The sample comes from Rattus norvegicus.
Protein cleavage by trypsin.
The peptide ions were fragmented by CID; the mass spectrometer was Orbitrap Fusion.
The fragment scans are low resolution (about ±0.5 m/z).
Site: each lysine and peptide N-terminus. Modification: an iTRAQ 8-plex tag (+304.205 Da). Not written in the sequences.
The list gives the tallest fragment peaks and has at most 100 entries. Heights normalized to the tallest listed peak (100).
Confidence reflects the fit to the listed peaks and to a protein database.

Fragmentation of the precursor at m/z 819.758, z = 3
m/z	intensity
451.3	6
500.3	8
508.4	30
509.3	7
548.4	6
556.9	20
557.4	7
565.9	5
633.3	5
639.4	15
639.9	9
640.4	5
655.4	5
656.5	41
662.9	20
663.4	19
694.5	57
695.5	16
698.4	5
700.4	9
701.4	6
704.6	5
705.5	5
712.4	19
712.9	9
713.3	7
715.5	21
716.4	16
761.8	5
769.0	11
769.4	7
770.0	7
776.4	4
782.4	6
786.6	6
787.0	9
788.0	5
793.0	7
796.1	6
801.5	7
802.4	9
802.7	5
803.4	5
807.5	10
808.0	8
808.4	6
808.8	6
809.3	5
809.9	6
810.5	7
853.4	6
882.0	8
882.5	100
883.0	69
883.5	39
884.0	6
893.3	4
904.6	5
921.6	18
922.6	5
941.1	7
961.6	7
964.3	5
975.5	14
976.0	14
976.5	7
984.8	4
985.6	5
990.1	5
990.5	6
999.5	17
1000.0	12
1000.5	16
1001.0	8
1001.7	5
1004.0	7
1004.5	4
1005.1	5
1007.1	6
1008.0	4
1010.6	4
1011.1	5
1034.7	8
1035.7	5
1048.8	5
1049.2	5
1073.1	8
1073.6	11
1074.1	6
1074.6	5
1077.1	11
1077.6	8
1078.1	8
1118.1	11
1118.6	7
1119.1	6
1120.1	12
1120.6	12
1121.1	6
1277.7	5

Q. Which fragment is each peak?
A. 451.3 y1 +K | 508.4 y2 +G | 694.5 y3 +W | 807.5 y4 +I | 921.6 y5 +N | 1034.7 y6 +L | 662.9 b9^2+ | 712.4 b10^2+ +V | 769.0 b11^2+ +L | 882.5 b13^2+ +NI | 975.5 b14^2+ +W | 509.3 y2 isotope | 695.5 y3 isotope | 922.6 y5 isotope | 1035.7 y6 isotope

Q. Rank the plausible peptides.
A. GLSDGEWQM[Oxidation]VLNIWGK
How sure: 0.98

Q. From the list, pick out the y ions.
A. y1, y2, y3, y4, y5 and y6.